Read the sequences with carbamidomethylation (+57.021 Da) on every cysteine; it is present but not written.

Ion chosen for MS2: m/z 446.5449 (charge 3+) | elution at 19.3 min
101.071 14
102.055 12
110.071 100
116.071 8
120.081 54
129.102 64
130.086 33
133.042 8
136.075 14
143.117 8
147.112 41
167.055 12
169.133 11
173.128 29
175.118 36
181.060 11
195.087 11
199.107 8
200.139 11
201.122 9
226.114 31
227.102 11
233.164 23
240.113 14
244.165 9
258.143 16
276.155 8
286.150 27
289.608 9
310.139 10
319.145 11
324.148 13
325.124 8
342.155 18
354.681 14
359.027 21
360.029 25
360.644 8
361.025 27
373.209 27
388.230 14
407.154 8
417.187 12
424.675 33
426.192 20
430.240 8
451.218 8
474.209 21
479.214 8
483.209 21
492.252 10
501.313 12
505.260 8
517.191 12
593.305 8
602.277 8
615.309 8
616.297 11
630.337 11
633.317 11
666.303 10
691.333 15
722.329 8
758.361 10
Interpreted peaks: 102.055 = E immonium | 110.071 = H immonium | 120.081 = F immonium | 129.102 = y(1)-H2O | 130.086 = y(1)-NH3 | 147.112 = y(1) | 195.087 = b(2) | 199.107 = PE-CO internal | 227.102 = PE internal | 240.113 = b(4)++ | 258.143 = y(2)-H2O | 276.155 = y(2) | 310.139 = b(6)-H2O++ | 319.145 = b(6)++ | 324.148 = b(3)-H2O | 342.155 = b(3) | 373.209 = y(3) | 417.187 = b(8)-H2O++ | 426.192 = b(8)++ | 451.218 = a(4) | 474.209 = b(9)-H2O++ | 479.214 = b(4) | 483.209 = b(9)++ | 602.277 = y(5) | 758.361 = y(7)
Possible peptides:
  HGFHTGVDNPEK (confidence 0.99)
PTMs: none | Elemental formula: C58H84N18O19 | Precursor mass error: -2.3 ppm | Bonds covered: 10 of 11 | Residues whose order the peaks leave open: H1-G2

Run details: The sample was obtained from Mytilus edulis. Sample details: material: digestive gland mitochondria; extract: phosphoprotein enrichment; treatment: normoxic control. Enzyme used for proteolysis: trypsin. Measurements were performed with Q Exactive as the instrument.